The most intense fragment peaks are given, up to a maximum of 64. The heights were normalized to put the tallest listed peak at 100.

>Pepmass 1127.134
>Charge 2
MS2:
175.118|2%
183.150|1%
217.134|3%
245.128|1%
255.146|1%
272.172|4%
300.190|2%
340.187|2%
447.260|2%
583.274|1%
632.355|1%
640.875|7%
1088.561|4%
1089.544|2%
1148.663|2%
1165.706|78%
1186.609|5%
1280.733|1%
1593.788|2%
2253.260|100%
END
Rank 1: SVLFLNLADDPAIERIITPR
Certainty: fairly high
Modified residues: none; Backbone bonds with an ion: 6 of 19; From protein: A-type ATP synthase subunit B (atpB, A0A060HSU8); Protein's organism: Nitrososphaera viennensis; Observed mass: 2252.253 Da; Order taken from the database: S1-L3, L5-D9, P11-T18
What each peak is:
- y1 +R, 175.118
- y2 +P, 272.172
- y10, 1165.706
- y11 +D, 1280.733
- y11²⁺, 640.875
- b3 +SVL, 300.190
- b4 +F, 447.260
- b10, 1088.561
- y2-NH3, 255.146
- y11-NH3²⁺, 632.355
- p, 2253.260

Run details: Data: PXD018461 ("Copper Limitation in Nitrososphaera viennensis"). The sample was taken from Nitrososphaera viennensis EN76. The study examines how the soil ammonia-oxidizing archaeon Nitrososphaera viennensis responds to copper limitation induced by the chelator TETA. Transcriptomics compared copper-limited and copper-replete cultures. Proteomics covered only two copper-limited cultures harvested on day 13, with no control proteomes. Recorded for this sample: strain: EN76; material: cells; treatment: copper limitation (TETA chelator); time: 13 days; extract: TRIzol protein extract. The digesting enzyme was trypsin. The mass spectrometer was Q Exactive Plus. Processing: isotope clusters collapsed and converted to charge 1; other peaks left as measured.